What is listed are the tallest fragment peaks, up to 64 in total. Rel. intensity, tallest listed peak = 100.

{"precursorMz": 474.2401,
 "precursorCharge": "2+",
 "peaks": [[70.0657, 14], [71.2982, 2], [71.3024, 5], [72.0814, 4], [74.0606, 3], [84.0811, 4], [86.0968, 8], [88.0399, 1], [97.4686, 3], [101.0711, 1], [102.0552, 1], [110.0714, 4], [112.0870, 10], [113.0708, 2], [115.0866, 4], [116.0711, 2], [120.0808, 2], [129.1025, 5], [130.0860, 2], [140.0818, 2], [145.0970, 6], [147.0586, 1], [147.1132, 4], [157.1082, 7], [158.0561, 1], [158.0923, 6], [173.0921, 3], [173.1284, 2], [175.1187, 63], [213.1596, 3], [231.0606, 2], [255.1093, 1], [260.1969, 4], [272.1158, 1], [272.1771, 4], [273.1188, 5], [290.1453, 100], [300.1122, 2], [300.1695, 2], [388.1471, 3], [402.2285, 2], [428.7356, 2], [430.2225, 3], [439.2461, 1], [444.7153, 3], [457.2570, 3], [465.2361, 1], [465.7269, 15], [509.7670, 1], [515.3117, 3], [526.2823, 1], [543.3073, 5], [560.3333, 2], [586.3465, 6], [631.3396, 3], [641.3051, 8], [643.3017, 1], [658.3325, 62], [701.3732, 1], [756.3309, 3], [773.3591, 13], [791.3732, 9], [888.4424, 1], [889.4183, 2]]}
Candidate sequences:
1. RC(+57.02)LIDDR (0.99)
PTMs: carbamidomethylation on C2
Chemical formula: C37H66N14O13S
Calculated mass: 946.4654 Da
Error: +0.2 ppm
Explained intensity: 74%
Cleavages seen: 6 of 6
Protein match: Importin-7 (IPO7, O95373)
Location: 503-509
Stretches of unproven order: none
Peak identities: 86.0968 (imm. L/I), 88.0399 (imm. D), 112.0870 (imm. R-NH3), 157.1082 (y1-H2O), 158.0923 (y1-NH3), 175.1187 (y1), 231.0606 (internal DD), 273.1188 (y2-NH3), 290.1453 (y2), 300.1122 (b2-NH3), 388.1471 (y3-NH3), 402.2285 (a3), 430.2225 (b3), 465.2361 (p-H2O++), 465.7269 (p-NH3++), 515.3117 (a4), 526.2823 (b4-NH3), 543.3073 (b4), 631.3396 (y5), 641.3051 (b5-NH3), 658.3325 (b5), 756.3309 (b6-NH3), 773.3591 (b6), 791.3732 (y6)

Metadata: Species: Homo sapiens. Spectrometer: Q Exactive.